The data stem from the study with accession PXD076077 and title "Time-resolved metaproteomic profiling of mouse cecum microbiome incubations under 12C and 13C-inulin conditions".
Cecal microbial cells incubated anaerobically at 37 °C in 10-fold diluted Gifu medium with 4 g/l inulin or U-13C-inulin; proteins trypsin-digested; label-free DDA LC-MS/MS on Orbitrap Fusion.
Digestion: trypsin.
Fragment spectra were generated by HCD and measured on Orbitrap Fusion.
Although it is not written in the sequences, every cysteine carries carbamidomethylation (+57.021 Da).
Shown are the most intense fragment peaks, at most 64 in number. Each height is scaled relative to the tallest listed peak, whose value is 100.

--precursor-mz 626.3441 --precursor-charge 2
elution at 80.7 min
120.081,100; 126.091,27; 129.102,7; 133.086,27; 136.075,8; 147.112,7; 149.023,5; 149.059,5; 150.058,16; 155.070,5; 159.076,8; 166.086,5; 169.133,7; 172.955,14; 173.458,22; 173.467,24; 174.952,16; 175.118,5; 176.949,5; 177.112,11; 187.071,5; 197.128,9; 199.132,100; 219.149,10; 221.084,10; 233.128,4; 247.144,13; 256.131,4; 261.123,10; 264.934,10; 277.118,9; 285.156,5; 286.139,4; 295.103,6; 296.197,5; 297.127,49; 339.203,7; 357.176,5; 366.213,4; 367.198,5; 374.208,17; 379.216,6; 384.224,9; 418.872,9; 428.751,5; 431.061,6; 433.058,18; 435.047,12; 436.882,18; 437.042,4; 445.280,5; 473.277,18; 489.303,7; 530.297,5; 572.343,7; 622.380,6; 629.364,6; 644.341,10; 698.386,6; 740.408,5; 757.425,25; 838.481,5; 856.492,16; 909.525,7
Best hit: QVGVPYIVVFM
Conf.: 0.99
Competing matches: -
Molecular formula: C61H94N12O14S
Theoretical neutral mass: 1250.6733 Da
Mass error: +0.3 ppm
Share of listed intensity explained: 35%
Stretches of unproven order: Q1-G3, P5-Y6
Peak labels:
120.08,immonium F
136.08,immonium Y
150.06,y1
285.16,b3
297.13,y2
366.21,b4-H2O
367.20,b4-NH3
374.21,int. PYI
384.22,b4
473.28,int. VPYI
572.34,int. PYIVV
644.34,b6
757.43,b7
838.48,b8-H2O
856.49,b8